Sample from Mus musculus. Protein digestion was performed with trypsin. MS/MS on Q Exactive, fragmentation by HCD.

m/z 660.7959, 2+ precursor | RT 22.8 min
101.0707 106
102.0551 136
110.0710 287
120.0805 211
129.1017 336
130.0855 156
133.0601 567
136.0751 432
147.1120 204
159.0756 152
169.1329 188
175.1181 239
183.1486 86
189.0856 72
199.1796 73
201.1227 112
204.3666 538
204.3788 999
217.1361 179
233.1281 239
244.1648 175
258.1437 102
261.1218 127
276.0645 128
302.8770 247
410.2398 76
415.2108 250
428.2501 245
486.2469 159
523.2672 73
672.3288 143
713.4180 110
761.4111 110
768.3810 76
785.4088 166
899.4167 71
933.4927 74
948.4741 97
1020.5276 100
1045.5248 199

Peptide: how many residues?
Residue count: 10.

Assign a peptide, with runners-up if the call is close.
{"DC[Carbamidomethyl]PYLWAHMK": 0.99}

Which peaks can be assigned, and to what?
mz,ion
147.1120,y(1)
415.2108,y(3)
486.2469,y(4)
672.3288,y(5)
785.4088,y(6)
948.4741,y(7)
1045.5248,y(8)
523.2672,y(8)^2+
276.0645,b(2)
129.1017,y(1)-H2O
130.0855,y(1)-NH3
261.1218,y(2)-NH3
768.3810,y(6)-NH3
110.0710,Imm-H
136.0751,Imm-Y

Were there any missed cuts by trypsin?
It has none.